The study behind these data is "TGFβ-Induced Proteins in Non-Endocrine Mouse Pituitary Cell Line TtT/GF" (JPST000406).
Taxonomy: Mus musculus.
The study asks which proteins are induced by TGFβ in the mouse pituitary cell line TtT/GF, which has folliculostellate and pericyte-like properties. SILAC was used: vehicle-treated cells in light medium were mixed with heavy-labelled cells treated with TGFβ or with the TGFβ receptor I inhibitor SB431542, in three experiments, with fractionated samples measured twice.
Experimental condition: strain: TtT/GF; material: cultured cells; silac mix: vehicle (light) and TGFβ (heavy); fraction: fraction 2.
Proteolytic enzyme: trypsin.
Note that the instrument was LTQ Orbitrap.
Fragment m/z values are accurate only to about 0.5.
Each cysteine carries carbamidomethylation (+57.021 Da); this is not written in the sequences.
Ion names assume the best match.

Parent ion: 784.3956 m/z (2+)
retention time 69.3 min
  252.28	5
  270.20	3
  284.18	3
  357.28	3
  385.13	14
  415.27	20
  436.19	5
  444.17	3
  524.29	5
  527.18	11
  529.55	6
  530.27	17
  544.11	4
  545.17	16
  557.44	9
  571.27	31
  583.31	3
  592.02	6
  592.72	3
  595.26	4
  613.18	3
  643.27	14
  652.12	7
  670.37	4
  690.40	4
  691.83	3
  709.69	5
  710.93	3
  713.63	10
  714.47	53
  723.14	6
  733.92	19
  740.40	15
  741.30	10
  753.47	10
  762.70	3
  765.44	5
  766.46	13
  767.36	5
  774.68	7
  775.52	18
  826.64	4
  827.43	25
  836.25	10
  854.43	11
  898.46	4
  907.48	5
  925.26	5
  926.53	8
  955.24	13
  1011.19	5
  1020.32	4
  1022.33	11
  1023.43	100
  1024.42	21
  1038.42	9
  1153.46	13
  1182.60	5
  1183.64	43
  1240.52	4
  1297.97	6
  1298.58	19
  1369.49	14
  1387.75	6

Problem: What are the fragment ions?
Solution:
ion	m/z
y9	1023.43
y6	714.47
y10	1183.64
y7	827.43
y9 13C	1024.42
y3	415.27
y11	1298.58
y13^2	733.92
precursor-H2O^2	775.52
y4	530.27
b5	545.17
b4	385.13
y5	643.27
y12 or b13-H2O	1369.49
b11	1153.46
b5-H2O	527.18
b8	854.43
b7	741.30
b10	1038.42
y8	926.53
b13	1387.75
b9	925.26
b9-H2O	907.48
b12	1240.52
a4	357.28
b3	270.20
y10-H2O^2	583.31

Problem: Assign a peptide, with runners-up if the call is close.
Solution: TPADCPVIAIDSFR(+6), confident, 99%